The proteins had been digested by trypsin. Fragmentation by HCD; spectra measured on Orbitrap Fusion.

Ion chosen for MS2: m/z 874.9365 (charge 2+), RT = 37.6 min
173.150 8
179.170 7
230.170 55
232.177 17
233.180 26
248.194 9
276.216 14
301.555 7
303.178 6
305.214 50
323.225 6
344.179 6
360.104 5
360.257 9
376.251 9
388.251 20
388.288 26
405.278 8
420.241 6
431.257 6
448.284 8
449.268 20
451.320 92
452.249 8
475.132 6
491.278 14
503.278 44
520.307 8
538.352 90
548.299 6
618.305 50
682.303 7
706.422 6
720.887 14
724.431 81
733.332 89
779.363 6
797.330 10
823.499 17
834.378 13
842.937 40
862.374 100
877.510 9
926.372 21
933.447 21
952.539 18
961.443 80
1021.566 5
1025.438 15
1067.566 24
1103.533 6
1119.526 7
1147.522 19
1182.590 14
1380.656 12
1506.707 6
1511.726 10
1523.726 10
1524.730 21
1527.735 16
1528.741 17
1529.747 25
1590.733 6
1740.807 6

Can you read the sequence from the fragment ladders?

A precursor at m/z 874.9365 with charge 2+ means a neutral mass of 1747.858 Da.

y series, read from the C-terminus, beginning at water plus a proton (19.018):
y1 451.320: +432.302 = K(+304.21)
y2 538.352: +87.032 = S
y3 724.431: +186.079 = W
y4 823.499: +99.068 = V
y5 952.539: +129.040 = E
y6 1067.566: +115.027 = D
y7 1182.590: +115.024 = D
Delta mass, final y ion to intact peptide (MH+): 566.28 = a gap (could be D + M(+15.99), or M + M, after taking off the terminal +304.21, in either order)

Reading from the N-terminal end, the b series starts at a proton (1.007):
b1 452.249: +451.242 = M(+15.99) with the terminal +304.21
b3 682.303: +230.054 = possibly D + D
b4 797.330: +115.027 = D
b5 926.372: +129.042 = E
b6 1025.438: +99.066 = V
Subtract the last b ion from the whole peptide (MH+, less water): 705.42 = an unread stretch

The complement of y 1182.590 lies 115.03 from b 452.249: D

The matching sequence is [TMTpro]-M[Oxidation]DDDEVWSK[TMTpro], which has a calculated mass of 1747.858 Da.

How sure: firm, 99%
Ions assigned: 862.374 -> b5-CH4SO, 451.320 -> y1, 538.352 -> y2, 733.332 -> b4-CH4SO, 724.431 -> y3, 961.443 -> b6-CH4SO, 618.305 -> b3-CH4SO, 305.214 -> cleaved tag, 503.278 -> b2-CH4SO, 842.937 -> precursor-CH4SO++, 1067.566 -> y6, 926.372 -> b5, 1147.522 -> b7-CH4SO, 952.539 -> y5, 823.499 -> y4, 1025.438 -> b6, 1182.590 -> y7, 797.330 -> b4, 452.249 -> b1, 682.303 -> b3, 706.422 -> y3-H2O, 475.132 -> int. DDDE, 360.104 -> int. DDE